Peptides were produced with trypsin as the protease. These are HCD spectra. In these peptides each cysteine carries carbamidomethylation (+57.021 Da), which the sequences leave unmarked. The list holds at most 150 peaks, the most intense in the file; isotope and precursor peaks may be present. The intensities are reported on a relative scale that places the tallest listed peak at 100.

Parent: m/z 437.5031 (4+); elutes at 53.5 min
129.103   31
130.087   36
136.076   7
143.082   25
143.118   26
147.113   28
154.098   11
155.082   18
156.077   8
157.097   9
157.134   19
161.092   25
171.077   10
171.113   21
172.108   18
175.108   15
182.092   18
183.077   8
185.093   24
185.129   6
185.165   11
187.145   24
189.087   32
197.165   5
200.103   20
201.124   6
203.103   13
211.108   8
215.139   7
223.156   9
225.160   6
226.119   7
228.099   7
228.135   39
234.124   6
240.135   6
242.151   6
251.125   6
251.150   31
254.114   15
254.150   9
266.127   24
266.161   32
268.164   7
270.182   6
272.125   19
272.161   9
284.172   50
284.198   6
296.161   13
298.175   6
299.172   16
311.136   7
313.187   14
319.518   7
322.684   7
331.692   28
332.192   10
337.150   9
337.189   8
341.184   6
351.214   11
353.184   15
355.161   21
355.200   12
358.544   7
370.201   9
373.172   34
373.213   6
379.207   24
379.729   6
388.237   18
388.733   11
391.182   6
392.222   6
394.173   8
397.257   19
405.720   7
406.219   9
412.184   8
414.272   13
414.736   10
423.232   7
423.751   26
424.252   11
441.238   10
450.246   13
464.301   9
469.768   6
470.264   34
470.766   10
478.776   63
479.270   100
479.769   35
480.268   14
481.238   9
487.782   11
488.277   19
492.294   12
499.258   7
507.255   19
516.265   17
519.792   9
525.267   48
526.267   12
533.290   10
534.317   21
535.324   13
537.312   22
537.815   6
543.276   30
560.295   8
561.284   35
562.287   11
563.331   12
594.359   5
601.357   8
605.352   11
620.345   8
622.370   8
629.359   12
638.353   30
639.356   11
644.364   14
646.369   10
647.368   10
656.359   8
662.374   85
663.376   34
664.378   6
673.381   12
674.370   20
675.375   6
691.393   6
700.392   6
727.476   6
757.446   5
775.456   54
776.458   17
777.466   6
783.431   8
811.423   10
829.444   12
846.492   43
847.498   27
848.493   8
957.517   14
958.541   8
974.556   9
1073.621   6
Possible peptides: {"STTTIGLVQALGAHLHK": "very high, 99%"}
Theoretical neutral mass: 1745.9788 Da; Mass error: +2.6 ppm; Intensity explained: 61%; Bonds covered: 14 of 16; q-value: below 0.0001; Neutral mass: 1745.983 Da
Peak identities: [(147.113, "y1"), (284.172, "y2"), (397.257, "y3"), (534.317, "y4"), (605.352, "y5"), (662.374, "y6"), (331.692, "y6^2+"), (775.456, "y7"), (388.237, "y7^2+"), (846.492, "y8"), (423.751, "y8^2+"), (974.556, "y9"), (487.782, "y9^2+"), (1073.621, "y10"), (537.312, "y10^2+"), (358.544, "y10^3+"), (622.370, "y12^2+"), (189.087, "b2"), (391.182, "b4"), (561.284, "b6"), (674.370, "b7"), (129.103, "y1-H2O"), (130.087, "y1-NH3"), (266.161, "y2-H2O"), (957.517, "y9-NH3"), (479.270, "y9-NH3^2+"), (171.077, "b2-H2O"), (272.125, "b3-H2O"), (373.172, "b4-H2O"), (543.276, "b6-H2O"), (656.359, "b7-H2O"), (161.092, "a2"), (533.290, "a6"), (143.118, "internal IG-CO"), (157.134, "internal AL-CO"), (171.113, "internal IG"), (172.108, "internal QA-CO"), (175.108, "internal TT-CO"), (185.093, "internal TT-H2O"), (185.129, "internal AL"), (187.145, "internal TI-CO"), (200.103, "internal QA"), (203.103, "internal TT"), (215.139, "internal TI"), (223.156, "internal HL-CO"), (228.135, "internal VQ"), (242.151, "internal ALG"), (251.150, "internal HL"), (254.150, "internal TIG-H2O"), (266.127, "internal GAH"), (270.182, "internal GLV"), (272.161, "internal TIG"), (284.198, "internal IGL"), (299.172, "internal VQA"), (313.187, "internal QAL"), (379.207, "internal LGAH"), (332.192, "y6^2+ M+1"), (424.252, "y8^2+ M+1"), (479.769, "y9-NH3^2+ M+1"), (480.268, "y9-NH3^2+ M+2"), (535.324, "y4 M+1"), (537.815, "y10^2+ M+1"), (562.287, "b6 M+1"), (663.376, "y6 M+1"), (664.378, "y6 M+2"), (675.375, "b7 M+1"), (776.458, "y7 M+1"), (777.466, "y7 M+2"), (847.498, "y8 M+1")]